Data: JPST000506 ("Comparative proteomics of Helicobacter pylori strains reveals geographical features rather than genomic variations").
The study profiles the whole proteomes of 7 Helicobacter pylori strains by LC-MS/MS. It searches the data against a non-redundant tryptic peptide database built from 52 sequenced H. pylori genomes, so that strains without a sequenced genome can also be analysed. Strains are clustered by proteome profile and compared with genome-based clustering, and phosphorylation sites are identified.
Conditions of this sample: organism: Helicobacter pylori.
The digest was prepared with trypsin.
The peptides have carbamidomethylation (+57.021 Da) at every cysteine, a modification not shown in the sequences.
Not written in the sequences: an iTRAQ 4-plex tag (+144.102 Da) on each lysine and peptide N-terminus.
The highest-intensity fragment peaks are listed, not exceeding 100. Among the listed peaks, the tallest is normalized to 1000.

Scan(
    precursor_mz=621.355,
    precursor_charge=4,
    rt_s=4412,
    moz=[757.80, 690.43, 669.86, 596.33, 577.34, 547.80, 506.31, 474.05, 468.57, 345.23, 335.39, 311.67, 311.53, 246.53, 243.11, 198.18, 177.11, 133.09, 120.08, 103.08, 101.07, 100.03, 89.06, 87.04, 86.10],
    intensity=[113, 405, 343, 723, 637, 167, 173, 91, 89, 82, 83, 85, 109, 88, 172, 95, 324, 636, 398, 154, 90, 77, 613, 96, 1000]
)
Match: TFLALINQVFPAEEDSKK (90%)
PTMs: only the fixed ones
Chemical formula: C106[13C]9H184N25[15N]3O32
Share of listed intensity explained: 60%
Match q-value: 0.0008
Residues the ladder does not order: T1-L3, I6-V9, A12-K18
Peak assignments: 86.10 immonium L/I, 101.07 immonium Q, 120.08 immonium F, 243.11 int. NQ, 506.31 b3, 547.80 y7²⁺, 577.34 b4, 596.33 y8²⁺, 669.86 y9²⁺, 690.43 b5